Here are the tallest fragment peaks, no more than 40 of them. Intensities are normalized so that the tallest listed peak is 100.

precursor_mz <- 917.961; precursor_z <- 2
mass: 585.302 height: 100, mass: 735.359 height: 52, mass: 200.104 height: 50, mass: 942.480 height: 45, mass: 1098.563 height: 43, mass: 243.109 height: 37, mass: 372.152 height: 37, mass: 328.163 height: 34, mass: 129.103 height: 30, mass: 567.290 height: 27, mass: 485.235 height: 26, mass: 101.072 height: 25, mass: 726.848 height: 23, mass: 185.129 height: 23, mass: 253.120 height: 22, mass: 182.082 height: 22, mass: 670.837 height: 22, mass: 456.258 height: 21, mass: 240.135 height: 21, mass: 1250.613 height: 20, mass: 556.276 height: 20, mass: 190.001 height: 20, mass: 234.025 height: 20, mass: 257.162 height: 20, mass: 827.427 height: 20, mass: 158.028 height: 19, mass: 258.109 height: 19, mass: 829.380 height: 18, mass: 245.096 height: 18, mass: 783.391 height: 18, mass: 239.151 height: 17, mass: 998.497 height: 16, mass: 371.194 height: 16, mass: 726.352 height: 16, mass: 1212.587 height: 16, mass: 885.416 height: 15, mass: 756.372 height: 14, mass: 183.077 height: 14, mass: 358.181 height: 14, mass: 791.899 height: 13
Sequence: AQQKEPM(+15.99)IGVNQELAY
Confidence: highly likely
Modifications: oxidation on M7 | Bonds covered: 10 of 15 | Source protein: Alpha-S1-casein (CSN1S1, P02662) | Species: Bos taurus | Order taken from the database: A1-Q2, P6-I8, G9-V10, N11-Q12
Annotated peaks: 101.072 is Imm-Q, 182.082 is y1, 183.077 is b2-NH3, 185.129 is LA internal, 200.104 is b2, 243.109 is NQ internal, 245.096 is PM(+15.99) internal, 253.120 is y2, 257.162 is QK internal, 258.109 is QE internal, 328.163 is b3, 358.181 is PM(+15.99)I internal, 371.194 is QEL internal, 372.152 is NQE internal, 456.258 is b4, 485.235 is NQEL internal, 567.290 is b5-H2O, 585.302 is b5, 670.837 is b12(2+), 726.352 is b13-H2O(2+), 726.848 is b13-NH3(2+), 735.359 is b13(2+), 783.391 is b14-NH3(2+), 791.899 is b14(2+), 827.427 is b15(2+), 942.480 is b8, 1098.563 is b10, 1250.613 is y11

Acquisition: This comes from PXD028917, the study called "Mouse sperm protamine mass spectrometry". The origin of the sample is Mus musculus. Sample conditions: material: sperm; extract: acid-extracted protein, gel band of protamine 1 and 2. Proteolysis: chymotrypsin. For these measurements the instrument was Q Exactive.